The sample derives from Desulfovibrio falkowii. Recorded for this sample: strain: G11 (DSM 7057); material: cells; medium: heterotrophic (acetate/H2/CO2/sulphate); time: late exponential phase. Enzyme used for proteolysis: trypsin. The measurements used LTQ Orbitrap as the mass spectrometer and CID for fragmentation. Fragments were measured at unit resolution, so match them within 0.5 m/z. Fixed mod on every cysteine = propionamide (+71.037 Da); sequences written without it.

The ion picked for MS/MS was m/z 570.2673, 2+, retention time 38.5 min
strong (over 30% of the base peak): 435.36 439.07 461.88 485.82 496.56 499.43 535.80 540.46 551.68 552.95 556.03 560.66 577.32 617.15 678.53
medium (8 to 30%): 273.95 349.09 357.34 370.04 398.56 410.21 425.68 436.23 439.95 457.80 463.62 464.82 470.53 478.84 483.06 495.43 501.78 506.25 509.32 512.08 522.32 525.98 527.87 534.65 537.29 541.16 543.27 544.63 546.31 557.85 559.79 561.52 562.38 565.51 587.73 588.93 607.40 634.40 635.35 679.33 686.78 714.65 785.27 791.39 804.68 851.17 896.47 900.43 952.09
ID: CCITAAPYR
Conf.: very strong
Runners-up: none in contention
Molecular formula: C48H78N14O14S2; Calculated monoisotopic mass: 1138.5263 Da; Mass error: -5.5 ppm; Neutral mass: 1138.520 Da
Interpreted peaks:
m/z 435.36: y3
m/z 506.25: y4
m/z 577.32: y5
m/z 678.53: y6
m/z 791.39: y7
m/z 349.09: b2
m/z 634.40: b5
m/z 436.23: y3 isotope